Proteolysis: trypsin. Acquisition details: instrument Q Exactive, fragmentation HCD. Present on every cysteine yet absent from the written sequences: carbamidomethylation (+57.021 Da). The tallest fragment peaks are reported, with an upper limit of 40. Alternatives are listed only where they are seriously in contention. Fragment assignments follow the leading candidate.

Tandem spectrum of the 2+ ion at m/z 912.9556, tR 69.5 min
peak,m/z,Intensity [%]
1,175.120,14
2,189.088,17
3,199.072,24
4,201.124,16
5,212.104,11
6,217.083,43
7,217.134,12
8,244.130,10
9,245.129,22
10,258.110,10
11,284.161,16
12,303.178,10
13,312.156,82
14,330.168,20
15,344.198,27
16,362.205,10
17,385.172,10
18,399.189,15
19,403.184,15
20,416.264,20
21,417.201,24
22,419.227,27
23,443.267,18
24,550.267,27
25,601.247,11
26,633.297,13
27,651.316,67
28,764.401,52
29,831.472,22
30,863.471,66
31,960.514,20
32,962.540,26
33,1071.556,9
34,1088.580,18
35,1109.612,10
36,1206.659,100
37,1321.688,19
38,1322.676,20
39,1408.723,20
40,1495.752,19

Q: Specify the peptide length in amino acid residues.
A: It contains 17 residues.

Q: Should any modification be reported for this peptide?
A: No, there is none to report.

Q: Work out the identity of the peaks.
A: 362.205 (y(3)); 419.227 (y(4)); 550.267 (y(5)); 651.316 (y(6)); 764.401 (y(7)); 863.471 (y(8)); 962.540 (y(9)); 1109.612 (y(10)); 1206.659 (y(11)); 1321.688 (y(12)); 1408.723 (y(13)); 1495.752 (y(14)); 217.083 (b(2)); 330.168 (b(3)); 417.201 (b(4)); 344.198 (y(3)-H2O); 199.072 (b(2)-H2O); 312.156 (b(3)-H2O); 399.189 (b(4)-H2O); 601.247 (b(6)-H2O); 189.088 (a(2)); 201.124 (LS internal); 217.134 (PF-CO internal); 245.129 (PF internal); 403.184 (LSSD internal); 443.267 (PFVV internal)

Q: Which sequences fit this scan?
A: DTLSSDPFVVITMGSQK
Match confidence: 99%

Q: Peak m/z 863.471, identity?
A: The m/z 863.471 peak is y(8), meaning the last 8 residues (VITMGSQK), charge 1+.

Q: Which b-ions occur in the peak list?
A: b2, b3 and b4.